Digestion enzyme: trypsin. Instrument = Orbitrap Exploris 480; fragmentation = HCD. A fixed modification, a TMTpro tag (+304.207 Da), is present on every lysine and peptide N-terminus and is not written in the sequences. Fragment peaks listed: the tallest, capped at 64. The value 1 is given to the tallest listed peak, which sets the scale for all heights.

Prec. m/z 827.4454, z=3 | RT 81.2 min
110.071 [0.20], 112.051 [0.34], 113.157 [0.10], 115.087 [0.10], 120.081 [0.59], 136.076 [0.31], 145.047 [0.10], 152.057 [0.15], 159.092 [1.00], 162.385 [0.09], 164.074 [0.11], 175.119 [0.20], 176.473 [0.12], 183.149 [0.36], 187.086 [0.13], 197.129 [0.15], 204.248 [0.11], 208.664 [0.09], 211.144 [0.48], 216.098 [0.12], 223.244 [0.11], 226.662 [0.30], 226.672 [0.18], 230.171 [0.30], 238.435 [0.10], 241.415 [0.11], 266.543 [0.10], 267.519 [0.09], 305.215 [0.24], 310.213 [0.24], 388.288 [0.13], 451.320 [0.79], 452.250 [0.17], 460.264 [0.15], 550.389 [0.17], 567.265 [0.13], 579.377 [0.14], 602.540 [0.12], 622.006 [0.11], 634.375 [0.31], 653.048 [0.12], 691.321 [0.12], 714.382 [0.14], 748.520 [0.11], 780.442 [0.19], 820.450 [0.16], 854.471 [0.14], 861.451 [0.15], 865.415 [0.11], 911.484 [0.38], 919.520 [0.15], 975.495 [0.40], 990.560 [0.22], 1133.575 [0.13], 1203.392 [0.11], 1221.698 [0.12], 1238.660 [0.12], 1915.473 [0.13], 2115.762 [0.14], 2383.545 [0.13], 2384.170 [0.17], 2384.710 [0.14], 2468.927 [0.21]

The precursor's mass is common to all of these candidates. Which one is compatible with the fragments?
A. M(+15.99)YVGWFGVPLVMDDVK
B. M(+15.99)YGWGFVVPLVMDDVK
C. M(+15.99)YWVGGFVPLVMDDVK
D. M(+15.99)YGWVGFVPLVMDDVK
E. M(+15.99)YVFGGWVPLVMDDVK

Answer: E (M(+15.99)YVFGGWVPLVMDDVK).

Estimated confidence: very strong
Ion assignments: 120.081 = immonium F, 136.076 = immonium Y, 159.092 = immonium W, 305.215 = whole tag, 310.213 = int. VPL, 451.320 = y1, 452.250 = b1, 550.389 = y2, 714.382 = b3, 780.442 = y4, 854.471 = b5-CH4SO, 861.451 = b4, 911.484 = y5, 975.495 = b6